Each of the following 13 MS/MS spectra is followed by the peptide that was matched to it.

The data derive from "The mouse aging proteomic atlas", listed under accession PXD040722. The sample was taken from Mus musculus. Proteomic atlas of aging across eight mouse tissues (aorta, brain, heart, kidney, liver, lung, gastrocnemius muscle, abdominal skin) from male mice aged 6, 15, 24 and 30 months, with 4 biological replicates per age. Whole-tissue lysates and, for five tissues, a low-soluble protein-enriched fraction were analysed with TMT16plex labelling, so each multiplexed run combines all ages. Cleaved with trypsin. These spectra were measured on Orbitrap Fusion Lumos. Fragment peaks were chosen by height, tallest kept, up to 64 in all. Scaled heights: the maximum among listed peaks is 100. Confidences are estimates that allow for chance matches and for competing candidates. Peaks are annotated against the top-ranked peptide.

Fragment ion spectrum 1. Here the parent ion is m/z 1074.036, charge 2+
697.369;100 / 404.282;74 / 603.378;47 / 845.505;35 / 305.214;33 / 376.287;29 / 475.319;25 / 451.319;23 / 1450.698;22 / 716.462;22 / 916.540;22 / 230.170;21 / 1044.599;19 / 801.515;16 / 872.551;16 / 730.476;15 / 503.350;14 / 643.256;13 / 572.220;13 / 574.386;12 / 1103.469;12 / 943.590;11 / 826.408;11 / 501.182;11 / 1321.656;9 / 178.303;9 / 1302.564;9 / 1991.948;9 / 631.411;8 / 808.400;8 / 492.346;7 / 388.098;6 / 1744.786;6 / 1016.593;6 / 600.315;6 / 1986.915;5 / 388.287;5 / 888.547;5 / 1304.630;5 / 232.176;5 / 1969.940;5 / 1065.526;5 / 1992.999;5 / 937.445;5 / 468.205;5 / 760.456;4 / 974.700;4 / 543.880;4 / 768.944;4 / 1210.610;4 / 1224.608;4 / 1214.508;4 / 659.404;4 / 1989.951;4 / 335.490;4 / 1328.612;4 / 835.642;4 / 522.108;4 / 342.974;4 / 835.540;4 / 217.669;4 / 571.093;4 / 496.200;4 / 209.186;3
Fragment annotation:
305.214  tag ion
376.287  a1
404.282  b1
451.319  y1
475.319  b2
600.315  y2
603.378  b3
697.369  y3
716.462  b4
808.400  y4-H2O
826.408  y4
845.505  b5
888.547  a6
916.540  b6
937.445  y5-NH3
1044.599  b7
1065.526  precursor-NH3^2+
1103.469  y6
1214.508  y7-NH3
1302.564  y8
1304.630  b9-NH3
1321.656  b9
1450.698  b10
Candidates:
* [+304.2071]-VAQLEAQC[+45.9877]QEPC[+45.9877]K[+304.2071] | 0.90
Protein match: Fibrinogen gamma chain (Fgg, Q8VCM7)
Species: Mus musculus
Measured neutral mass: 2146.057 Da

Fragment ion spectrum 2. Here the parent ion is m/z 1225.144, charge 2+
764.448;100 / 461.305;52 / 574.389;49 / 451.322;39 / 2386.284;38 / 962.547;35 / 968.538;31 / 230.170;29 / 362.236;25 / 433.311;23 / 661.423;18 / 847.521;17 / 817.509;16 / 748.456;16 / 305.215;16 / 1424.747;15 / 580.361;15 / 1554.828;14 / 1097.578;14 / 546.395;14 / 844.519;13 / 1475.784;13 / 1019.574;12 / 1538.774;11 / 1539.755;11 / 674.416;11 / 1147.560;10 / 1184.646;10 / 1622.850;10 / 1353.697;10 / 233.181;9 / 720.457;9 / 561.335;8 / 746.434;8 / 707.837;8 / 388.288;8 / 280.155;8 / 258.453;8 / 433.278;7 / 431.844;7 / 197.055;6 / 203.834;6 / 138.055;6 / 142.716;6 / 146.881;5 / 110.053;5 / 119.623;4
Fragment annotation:
305.215  tag ion
362.236  b1
433.311  a2
451.322  y1
461.305  b2
546.395  a3
574.389  b3
580.361  y2
661.423  b4
720.457  a5
746.434  y4-H2O
748.456  b5
764.448  y4
847.521  b6
962.547  b7
968.538  y6
1019.574  b8
1097.578  y7
1538.774  b13
Candidates:
* (tmtpro)-GVISSVDGM(ox)SVEGFPSEK(tmtpro) | 0.99
Modifications: a TMTpro tag on the N-terminus, oxidation on M9 and a TMTpro tag on K18
Protein match: Zinc finger FYVE domain-containing protein 16 (Zfyve16, Q80U44)
Species: Mus musculus
Measured neutral mass: 2448.273 Da
Stretches of unproven order: M9-V11, P15-S16

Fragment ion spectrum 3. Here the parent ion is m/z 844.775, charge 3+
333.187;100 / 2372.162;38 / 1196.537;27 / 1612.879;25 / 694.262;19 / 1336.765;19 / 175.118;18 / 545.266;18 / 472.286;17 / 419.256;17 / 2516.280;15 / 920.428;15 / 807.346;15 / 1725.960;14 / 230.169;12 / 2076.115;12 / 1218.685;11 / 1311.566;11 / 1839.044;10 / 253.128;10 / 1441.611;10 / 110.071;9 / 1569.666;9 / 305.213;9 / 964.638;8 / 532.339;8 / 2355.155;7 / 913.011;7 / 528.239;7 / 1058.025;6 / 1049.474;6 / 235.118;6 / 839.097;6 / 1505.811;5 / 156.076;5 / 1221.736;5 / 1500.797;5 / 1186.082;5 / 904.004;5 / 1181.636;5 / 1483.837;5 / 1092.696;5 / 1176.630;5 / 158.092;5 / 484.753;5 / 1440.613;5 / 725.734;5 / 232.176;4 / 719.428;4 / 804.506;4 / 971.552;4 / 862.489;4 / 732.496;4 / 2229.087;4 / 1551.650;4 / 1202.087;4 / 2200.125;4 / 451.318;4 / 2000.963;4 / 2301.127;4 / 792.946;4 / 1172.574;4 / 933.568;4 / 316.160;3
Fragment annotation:
158.092  y1-NH3
175.118  y1
305.213  tag ion
316.160  y3-NH3
333.187  y3
419.256  b1
528.239  y5-NH3
532.339  b2
545.266  y5
694.262  y6
807.346  y7
839.097  precursor-NH3^3+
920.428  y8
964.638  b3
1049.474  y9
1092.696  b4
1196.537  y10
1221.736  b5
1311.566  y11
1336.765  b6
1440.613  y12
1483.837  b7
1551.650  y13-NH3
1612.879  b8
1725.960  b9
1839.044  b10
2000.963  y14
2200.125  b13
Candidates:
* [+304.2071]-NLK[+304.2071]QEDFELLC[+45.9877]PDGTR | 0.90
Measured neutral mass: 2531.303 Da

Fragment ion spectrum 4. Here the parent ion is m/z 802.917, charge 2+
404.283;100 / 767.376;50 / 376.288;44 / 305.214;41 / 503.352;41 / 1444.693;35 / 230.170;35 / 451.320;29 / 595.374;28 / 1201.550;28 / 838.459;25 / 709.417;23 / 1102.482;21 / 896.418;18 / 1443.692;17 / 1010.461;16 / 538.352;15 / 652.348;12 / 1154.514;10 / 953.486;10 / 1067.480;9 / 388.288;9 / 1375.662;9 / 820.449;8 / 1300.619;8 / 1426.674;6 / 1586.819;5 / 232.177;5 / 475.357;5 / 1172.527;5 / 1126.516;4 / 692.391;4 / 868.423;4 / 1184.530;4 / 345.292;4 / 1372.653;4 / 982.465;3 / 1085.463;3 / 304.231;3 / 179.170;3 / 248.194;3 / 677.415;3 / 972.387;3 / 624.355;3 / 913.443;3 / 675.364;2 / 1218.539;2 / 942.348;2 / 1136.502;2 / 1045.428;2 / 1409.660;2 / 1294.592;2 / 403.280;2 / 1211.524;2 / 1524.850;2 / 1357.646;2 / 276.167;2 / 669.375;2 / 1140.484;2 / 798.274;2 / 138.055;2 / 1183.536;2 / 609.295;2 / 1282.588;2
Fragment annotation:
305.214  tag ion
376.288  a1
404.283  b1
451.320  y1
475.357  a2
503.352  b2
538.352  y2
595.374  y3
624.355  a3
652.348  b3
692.391  y4-NH3
709.417  y4
767.376  b4
820.449  y5-H2O
838.459  y5
868.423  a5
896.418  b5
953.486  y6
982.465  a6
1010.461  b6
1067.480  b7
1085.463  y7-NH3
1102.482  y7
1126.516  a8
1136.502  b8-H2O
1154.514  b8
1183.536  y8-H2O
1184.530  y8-NH3
1201.550  y8
Candidates:
* [+304.2071]-VVC[+45.9877]DENGSK[+304.2071] | 0.90
Measured neutral mass: 1603.819 Da

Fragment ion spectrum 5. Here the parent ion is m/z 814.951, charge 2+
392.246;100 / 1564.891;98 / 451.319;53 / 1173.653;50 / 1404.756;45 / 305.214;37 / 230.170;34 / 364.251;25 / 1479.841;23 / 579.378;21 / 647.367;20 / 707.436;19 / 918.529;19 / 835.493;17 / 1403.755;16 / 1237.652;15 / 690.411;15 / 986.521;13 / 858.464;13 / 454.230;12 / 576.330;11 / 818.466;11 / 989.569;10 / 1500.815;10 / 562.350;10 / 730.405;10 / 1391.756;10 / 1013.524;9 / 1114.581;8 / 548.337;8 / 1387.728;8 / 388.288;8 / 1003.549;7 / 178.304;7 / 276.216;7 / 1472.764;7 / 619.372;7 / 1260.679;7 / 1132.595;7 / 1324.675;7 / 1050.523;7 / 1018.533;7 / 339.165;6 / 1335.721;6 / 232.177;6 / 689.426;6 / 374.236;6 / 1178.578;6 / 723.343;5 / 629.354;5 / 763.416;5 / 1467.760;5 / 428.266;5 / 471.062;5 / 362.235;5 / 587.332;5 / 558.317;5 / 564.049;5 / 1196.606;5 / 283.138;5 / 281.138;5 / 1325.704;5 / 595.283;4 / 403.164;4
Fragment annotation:
305.214  tag ion
364.251  a1
392.246  b1
403.164  int PSAM(ox)
451.319  y1
548.337  a3
558.317  b3-H2O
562.350  y2-NH3
576.330  b3
579.378  y2
619.372  a4
629.354  b4-H2O
647.367  b4
689.426  y3-H2O
690.411  y3-NH3
707.436  y3
730.405  b5-CH4SO
818.466  y4-NH3
835.493  y4
858.464  b6-CH4SO
918.529  y5-CH4SO
986.521  b7-CH4SO
989.569  y6-CH4SO
1050.523  b7
1114.581  b8-CH4SO
1173.653  y8-CH4SO
1178.578  b8
1237.652  y8
Candidates:
* (tmtpro)-SPSAM(ox)QQQK(tmtpro) | 0.99
Modifications: a TMTpro tag on the N-terminus, oxidation on M5 and a TMTpro tag on K9
Protein match: TBC1 domain family member 4 (Tbc1d4, Q8BYJ6)
Species: Mus musculus
Measured neutral mass: 1627.887 Da
Stretches of unproven order: P2-S3

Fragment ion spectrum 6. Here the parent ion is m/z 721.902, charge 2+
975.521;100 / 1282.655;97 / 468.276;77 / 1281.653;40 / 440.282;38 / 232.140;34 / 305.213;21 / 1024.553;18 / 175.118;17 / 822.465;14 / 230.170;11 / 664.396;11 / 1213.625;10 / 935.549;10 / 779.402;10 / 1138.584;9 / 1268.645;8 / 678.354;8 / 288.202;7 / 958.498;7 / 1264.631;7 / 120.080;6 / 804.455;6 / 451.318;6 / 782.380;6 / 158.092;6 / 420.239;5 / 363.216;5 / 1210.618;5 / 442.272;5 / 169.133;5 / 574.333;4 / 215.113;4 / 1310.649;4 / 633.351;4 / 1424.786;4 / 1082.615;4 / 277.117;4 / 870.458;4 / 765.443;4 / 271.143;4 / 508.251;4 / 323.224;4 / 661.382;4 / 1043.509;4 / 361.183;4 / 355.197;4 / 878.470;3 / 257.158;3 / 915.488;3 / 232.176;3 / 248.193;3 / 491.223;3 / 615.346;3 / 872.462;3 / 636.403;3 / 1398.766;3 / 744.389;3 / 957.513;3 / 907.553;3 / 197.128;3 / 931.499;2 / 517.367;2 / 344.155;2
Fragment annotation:
120.080  Imm-F
158.092  y1-NH3
169.133  int PV-CO
175.118  y1
197.128  int PV
215.113  y2-NH3
232.140  y2
277.117  int FE
305.213  tag ion
344.155  y3-NH3
355.197  int PVTG
361.183  y3
440.282  a1
468.276  b1
491.223  y4-NH3
508.251  y4
615.346  int PVTGLF
636.403  a3
664.396  b3
678.354  y6
765.443  b4
779.402  y7
804.455  b5-H2O
822.465  b5
878.470  y8
907.553  a6
935.549  b6
957.513  y9-H2O
958.498  y9-NH3
975.521  y9
1082.615  b7
Candidates:
* (tmtpro)-YPVTGLFEGR | 0.99
Modifications: a TMTpro tag on the N-terminus
Protein match: Myomesin 2 (Myom2, Q14BI5)
Species: Mus musculus
Measured neutral mass: 1441.789 Da
Stretches of unproven order: none

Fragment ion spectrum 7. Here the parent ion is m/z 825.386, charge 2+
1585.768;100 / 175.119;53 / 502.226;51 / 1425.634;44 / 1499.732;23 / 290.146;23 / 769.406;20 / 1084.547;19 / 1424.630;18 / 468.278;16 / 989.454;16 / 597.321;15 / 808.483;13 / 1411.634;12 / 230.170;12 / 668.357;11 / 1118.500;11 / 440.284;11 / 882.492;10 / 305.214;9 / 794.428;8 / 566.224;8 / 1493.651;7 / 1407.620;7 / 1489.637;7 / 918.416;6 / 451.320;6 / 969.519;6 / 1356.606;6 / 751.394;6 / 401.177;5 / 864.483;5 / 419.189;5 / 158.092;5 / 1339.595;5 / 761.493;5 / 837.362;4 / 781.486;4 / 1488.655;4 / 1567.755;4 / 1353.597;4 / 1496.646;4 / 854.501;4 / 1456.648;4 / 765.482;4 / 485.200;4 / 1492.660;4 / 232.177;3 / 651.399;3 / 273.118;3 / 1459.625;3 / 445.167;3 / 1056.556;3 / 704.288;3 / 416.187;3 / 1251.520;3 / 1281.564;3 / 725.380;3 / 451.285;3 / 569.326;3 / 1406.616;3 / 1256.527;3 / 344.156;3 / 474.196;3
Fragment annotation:
158.092  y1-NH3
175.119  y1
273.118  y2-NH3
290.146  y2
305.214  tag ion
401.177  y3-H2O
419.189  y3
440.284  a1
468.278  b1
502.226  y4-CH4SO
566.224  y4
569.326  a2
597.321  b2
668.357  b3
704.288  y6-CH4SO
751.394  b4-H2O
769.406  b4
864.483  b5-H2O
882.492  b5
918.416  y8-CH4SO
969.519  b6
989.454  y9-CH4SO
1056.556  a7
1084.547  b7
1118.500  y10-CH4SO
Candidates:
* (tmtpro)-YEATISDM(ox)EDR | 0.99
Modifications: a TMTpro tag on the N-terminus and oxidation on M8
Protein match: Myosin-14 (Myh14, Q6URW6)
Species: Mus musculus
Measured neutral mass: 1648.757 Da
Stretches of unproven order: none

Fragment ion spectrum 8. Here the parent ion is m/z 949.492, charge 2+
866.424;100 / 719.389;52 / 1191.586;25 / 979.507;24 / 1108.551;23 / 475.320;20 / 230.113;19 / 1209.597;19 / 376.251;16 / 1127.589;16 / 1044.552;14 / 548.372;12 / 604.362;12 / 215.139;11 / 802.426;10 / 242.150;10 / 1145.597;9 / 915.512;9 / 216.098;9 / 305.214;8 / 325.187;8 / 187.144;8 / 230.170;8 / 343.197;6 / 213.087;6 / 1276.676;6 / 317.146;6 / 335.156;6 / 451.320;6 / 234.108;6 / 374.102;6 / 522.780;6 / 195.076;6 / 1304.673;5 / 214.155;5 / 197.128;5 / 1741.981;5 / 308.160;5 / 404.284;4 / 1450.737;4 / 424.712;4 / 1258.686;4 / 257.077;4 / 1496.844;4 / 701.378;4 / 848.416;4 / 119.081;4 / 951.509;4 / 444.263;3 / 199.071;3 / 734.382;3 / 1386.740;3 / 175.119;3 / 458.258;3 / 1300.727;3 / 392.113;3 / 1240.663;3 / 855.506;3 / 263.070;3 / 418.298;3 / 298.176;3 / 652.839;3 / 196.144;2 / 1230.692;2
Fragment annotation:
187.144  int TL-CO
197.128  int TL-H2O
214.155  int LQ-CO
215.139  int TL
216.098  y2-H2O
230.113  int TQ
234.108  y2
242.150  int LQ
263.070  int DM(ox)
305.214  tag ion
317.146  y3-H2O
325.187  int TLQ-H2O
335.156  y3
343.197  int TLQ
374.102  int EDM(ox)-H2O
376.251  b1
392.113  int EDM(ox)
475.320  b2
604.362  b3
701.378  b4-H2O
719.389  b4
802.426  b5-CH4SO
848.416  b5-H2O
866.424  b5
915.512  b6-CH4SO
951.509  a6
979.507  b6
1044.552  b7-CH4SO
1108.551  b7
1145.597  b8-CH4SO
1191.586  b8-H2O
1209.597  b8
1258.686  b9-CH4SO
1304.673  b9-H2O
1386.740  b10-CH4SO
1450.737  b10
Candidates:
* (tmtpro)-AVEDM(ox)LETLQITQS | 0.99
Modifications: a TMTpro tag on the N-terminus and oxidation on M5
Protein match: ER membrane protein complex subunit 2 (Emc2, Q9CRD2)
Species: Mus musculus
Measured neutral mass: 1896.969 Da
Stretches of unproven order: L9-Q10, Q13-S14

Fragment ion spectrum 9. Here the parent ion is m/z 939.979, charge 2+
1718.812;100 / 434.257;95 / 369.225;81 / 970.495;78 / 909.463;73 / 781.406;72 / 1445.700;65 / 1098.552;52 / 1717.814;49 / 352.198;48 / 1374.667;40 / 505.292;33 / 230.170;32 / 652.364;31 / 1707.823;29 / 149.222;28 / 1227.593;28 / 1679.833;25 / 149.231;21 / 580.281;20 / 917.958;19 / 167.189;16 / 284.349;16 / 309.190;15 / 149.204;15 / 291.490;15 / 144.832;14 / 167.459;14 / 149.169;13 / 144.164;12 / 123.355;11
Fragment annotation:
352.198  y3-NH3
369.225  y3
434.257  b1
505.292  b2
652.364  b3
781.406  b4
909.463  b5
970.495  y9
1098.552  y10
1227.593  y11
1374.667  y12
1445.700  y13
Candidates:
* (tmtpro)-EAFEQPQTSSTPPR | 0.90
Modifications: a TMTpro tag on the N-terminus
Measured neutral mass: 1877.943 Da
Stretches of unproven order: P6-T11, P12-R14

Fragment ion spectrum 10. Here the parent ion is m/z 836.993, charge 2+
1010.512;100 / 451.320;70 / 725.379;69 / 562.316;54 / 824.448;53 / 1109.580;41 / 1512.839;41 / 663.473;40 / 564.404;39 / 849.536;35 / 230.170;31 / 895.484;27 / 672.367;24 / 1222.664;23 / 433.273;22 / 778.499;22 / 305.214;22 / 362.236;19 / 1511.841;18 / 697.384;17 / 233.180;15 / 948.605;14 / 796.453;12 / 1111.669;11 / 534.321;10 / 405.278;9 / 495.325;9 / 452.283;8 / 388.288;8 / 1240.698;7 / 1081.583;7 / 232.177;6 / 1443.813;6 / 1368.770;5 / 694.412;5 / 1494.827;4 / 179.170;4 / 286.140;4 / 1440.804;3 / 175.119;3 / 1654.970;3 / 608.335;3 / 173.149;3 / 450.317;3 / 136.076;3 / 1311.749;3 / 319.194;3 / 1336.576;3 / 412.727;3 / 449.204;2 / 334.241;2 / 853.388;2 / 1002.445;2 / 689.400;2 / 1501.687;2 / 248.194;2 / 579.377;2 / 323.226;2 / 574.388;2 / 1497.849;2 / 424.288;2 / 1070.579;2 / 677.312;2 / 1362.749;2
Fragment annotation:
136.076  Imm-Y
286.140  int VAD
305.214  tag ion
334.241  a1
362.236  b1
405.278  a2
433.273  b2
449.204  int YVAD
451.320  y1
534.321  a3
562.316  b3
564.404  y2
663.473  y3
697.384  a4
725.379  b4
778.499  y4
796.453  a5
824.448  b5
849.536  y5
895.484  b6
948.605  y6
1010.512  b7
1081.583  a8
1109.580  b8
1111.669  y7
1222.664  b9
1311.749  y9
Candidates:
* (tmtpro)-GAEYVADVLK(tmtpro) | 0.99
Modifications: a TMTpro tag on the N-terminus and a TMTpro tag on K10
Protein match: Scinderin (Scin, Q60604)
Species: Mus musculus
Measured neutral mass: 1671.971 Da
Stretches of unproven order: none

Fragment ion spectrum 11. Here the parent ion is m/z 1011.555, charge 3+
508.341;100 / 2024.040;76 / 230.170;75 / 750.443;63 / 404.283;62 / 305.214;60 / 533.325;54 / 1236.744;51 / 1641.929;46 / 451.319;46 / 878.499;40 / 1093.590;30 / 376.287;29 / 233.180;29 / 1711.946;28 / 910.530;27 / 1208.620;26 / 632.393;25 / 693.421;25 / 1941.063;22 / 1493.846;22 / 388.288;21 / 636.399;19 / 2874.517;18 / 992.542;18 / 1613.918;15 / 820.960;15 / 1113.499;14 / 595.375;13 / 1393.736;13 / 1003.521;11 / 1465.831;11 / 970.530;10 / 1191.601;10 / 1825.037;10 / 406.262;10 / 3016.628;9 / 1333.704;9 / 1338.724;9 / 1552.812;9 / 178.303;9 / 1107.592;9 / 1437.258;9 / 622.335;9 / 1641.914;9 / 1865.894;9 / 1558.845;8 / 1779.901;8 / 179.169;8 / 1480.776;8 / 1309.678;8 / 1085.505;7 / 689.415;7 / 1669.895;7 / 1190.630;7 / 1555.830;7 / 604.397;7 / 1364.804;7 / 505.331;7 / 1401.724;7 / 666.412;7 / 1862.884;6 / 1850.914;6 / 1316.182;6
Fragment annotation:
305.214  tag ion
376.287  a1
404.283  b1
451.319  y1
505.331  a2
508.341  y2
533.325  b2
604.397  a3
632.393  b3
636.399  y3
689.415  b4
693.421  y4
750.443  y5
820.960  b9^2+
878.499  y7
970.530  b12^2+
992.542  y8
1093.590  y9
1191.601  y10-NH3
1208.620  y10
1236.744  b6
1364.804  b7
1493.846  b8
1711.946  b10
1825.037  b11
Candidates:
* (tmtpro)-VEVGK(tmtpro)DQEFAIDTNGAGGQGK(tmtpro) | 0.99
Modifications: a TMTpro tag on the N-terminus, a TMTpro tag on K5 and a TMTpro tag on K21
Protein match: Filamin-B (Flnb, Q80X90)
Species: Mus musculus
Measured neutral mass: 3031.643 Da
Stretches of unproven order: K5-D6, G15-A16

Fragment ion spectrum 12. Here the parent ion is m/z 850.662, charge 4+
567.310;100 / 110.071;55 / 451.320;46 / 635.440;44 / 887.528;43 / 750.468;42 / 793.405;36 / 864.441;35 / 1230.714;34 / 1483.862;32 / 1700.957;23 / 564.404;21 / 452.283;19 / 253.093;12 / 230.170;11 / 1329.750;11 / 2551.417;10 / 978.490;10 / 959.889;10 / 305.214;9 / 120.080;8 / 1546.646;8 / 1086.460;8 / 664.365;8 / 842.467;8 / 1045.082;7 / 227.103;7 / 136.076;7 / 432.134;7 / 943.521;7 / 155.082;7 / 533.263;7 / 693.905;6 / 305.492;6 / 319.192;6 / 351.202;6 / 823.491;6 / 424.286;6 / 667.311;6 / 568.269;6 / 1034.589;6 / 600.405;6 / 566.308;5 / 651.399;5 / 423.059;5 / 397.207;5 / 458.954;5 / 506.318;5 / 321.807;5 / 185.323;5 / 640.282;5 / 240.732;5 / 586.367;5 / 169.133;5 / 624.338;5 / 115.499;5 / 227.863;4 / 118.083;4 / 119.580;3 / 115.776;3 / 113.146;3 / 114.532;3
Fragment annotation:
110.071  Imm-H
120.080  Imm-F
136.076  Imm-Y
155.082  int PG
227.103  int PE
253.093  int HD
305.214  tag ion
351.202  int PGVP
424.286  a1
432.134  int NSDD
451.320  y1
452.283  b1
564.404  y2
567.310  b2
635.440  y3
664.365  b3
693.905  y10^2+
750.468  y4
793.405  b4
864.441  b5
887.528  y5
978.490  b6
1034.589  y6
1230.714  y8
1483.862  y11
Candidates:
* [+304.2071]-FDPEANSDDAC[+45.9877]TYHPGVPVFHDALK[+304.2071] | 0.90
Protein match: Cysteine and histidine-rich domain-containing protein 1 (Chordc1, Q9D1P4)
Species: Mus musculus
Measured neutral mass: 3398.619 Da

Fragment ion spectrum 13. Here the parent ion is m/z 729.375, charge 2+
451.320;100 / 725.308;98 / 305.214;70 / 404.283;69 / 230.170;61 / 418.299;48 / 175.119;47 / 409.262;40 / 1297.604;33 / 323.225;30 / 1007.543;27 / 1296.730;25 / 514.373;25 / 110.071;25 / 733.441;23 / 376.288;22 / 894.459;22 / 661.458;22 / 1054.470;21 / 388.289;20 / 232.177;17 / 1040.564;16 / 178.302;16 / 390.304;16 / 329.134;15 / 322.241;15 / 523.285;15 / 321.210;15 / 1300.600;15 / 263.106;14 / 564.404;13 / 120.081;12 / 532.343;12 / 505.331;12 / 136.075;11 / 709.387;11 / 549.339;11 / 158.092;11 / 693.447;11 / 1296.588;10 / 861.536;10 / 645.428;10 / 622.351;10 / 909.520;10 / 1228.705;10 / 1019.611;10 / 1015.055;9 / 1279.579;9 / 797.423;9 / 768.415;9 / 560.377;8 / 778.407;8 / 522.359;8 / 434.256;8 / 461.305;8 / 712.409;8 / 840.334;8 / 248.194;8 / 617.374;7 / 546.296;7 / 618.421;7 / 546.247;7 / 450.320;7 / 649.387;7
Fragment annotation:
158.092  y1-NH3
175.119  y1
305.214  tag ion
376.288  a1
404.283  b1
505.331  b2
618.421  b3
725.308  y7
733.441  b4
840.334  y8
1054.470  y10
Candidates:
* [+304.2071]-VTIDGTGVSC[+45.9877]R | 0.90
Protein match: Tensin-2 (Tns2, Q8CGB6)
Species: Mus musculus
Measured neutral mass: 1456.735 Da